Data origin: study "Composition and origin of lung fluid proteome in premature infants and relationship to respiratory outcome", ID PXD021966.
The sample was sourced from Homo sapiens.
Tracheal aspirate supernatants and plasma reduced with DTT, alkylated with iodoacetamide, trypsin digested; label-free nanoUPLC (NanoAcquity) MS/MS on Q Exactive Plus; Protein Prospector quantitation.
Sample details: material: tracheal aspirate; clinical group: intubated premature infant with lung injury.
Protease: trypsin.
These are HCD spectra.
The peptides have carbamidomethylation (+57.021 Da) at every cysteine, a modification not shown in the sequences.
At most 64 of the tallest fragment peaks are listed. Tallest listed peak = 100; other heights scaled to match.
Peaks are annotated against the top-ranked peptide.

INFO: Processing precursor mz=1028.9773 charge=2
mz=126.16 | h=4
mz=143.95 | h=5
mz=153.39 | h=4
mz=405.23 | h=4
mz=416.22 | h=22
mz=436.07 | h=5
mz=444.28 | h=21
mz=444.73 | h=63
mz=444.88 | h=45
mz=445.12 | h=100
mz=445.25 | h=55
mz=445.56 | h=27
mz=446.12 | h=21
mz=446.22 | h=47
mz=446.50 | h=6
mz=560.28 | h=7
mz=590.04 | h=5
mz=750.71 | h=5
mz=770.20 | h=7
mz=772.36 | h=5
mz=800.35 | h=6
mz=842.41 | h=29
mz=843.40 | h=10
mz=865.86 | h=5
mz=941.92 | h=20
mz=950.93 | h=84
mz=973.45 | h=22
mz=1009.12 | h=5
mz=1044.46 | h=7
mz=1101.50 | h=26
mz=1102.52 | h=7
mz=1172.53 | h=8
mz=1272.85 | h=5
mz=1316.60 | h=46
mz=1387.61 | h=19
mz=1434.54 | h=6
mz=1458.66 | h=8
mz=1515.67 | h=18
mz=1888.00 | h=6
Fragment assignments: 416.22: y_4; 560.28: y_6 +GS; 842.41: y_9 +GPQ; 973.45: y_10 +M; 1044.46: y_11 +A; 1101.50: y_12 +G; 1172.53: y_13 +A; 1316.60: y_15 +GS; 1387.61: y_16 +A; 1458.66: y_17 +A; 1515.67: y_18 +G; 950.93: y_22 2+; 800.35: y_19-NH3 2+; 941.92: y_22-H2O 2+
Match: GVP(ox)GNTGAAGSAGAMGPQGSP(ox)GAR, probability 35%